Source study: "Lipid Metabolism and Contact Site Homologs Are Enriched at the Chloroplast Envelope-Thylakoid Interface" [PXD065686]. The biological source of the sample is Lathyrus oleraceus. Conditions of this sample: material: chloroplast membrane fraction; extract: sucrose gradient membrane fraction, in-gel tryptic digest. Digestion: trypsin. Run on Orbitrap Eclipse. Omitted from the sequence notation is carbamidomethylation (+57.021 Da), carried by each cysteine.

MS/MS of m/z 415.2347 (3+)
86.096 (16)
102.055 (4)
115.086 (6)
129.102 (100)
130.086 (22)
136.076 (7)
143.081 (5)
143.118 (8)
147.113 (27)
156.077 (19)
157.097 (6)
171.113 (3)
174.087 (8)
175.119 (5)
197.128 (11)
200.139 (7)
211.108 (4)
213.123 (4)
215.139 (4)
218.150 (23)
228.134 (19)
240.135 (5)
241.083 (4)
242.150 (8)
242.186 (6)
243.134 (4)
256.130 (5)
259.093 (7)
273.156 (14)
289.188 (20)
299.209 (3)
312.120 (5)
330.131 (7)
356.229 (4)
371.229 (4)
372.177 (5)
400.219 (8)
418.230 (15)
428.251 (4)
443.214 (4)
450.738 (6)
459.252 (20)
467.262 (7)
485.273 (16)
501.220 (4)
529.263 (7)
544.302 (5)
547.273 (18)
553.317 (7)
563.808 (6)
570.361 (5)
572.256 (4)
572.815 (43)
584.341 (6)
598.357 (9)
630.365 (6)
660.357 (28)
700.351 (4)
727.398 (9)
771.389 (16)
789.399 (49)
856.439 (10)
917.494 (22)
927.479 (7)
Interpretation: VGGLKEIEEAAK, probability 0.99
Monoisotopic mass: 1242.6820 Da
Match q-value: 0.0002
Protein's organism: Pisum sativum
Neutral mass: 1242.682 Da
Residues whose order the peaks leave open: G3-L4
Assignments:
86.096 (16) imm(L/I)
102.055 (4) imm(E)
115.086 (6) internal AA-CO
129.102 (100) a2
130.086 (22) y1-NH3
136.076 (7) ?
143.081 (5) internal AA
143.118 (8) internal GL-CO
147.113 (27) y1
156.077 (19) ?
157.097 (6) b2
171.113 (3) internal GL
174.087 (8) ?
175.119 (5) ?
197.128 (11) ?
200.139 (7) y2-H2O
211.108 (4) ?
213.123 (4) ?
215.139 (4) internal EI-CO
218.150 (23) y2
228.134 (19) internal GGL
240.135 (5) ?
241.083 (4) internal EE-H2O
242.150 (8) ?
242.186 (6) internal LK
243.134 (4) internal EI
256.130 (5) ?
259.093 (7) internal EE
273.156 (14) ?
289.188 (20) y3
299.209 (3) internal GLK
312.120 (5) internal EEA-H2O
330.131 (7) internal EEA
356.229 (4) internal GGLK
371.229 (4) internal LKE
372.177 (5) internal EIE
400.219 (8) y4-H2O
418.230 (15) y4
428.251 (4) internal GLKE
443.214 (4) internal IEEA
450.738 (6) y8-NH3^2
459.252 (20) y8^2
467.262 (7) ?
485.273 (16) ?
501.220 (4) internal EIEE
529.263 (7) y5-H2O
544.302 (5) y10^2
547.273 (18) y5
553.317 (7) ?
563.808 (6) y11-H2O^2
570.361 (5) ?
572.256 (4) ?
572.815 (43) y11^2
584.341 (6) b6
598.357 (9) ?
630.365 (6) ?
660.357 (28) y6
700.351 (4) ?
727.398 (9) ?
771.389 (16) y7-H2O
789.399 (49) y7
856.439 (10) ?
917.494 (22) y8
927.479 (7) ?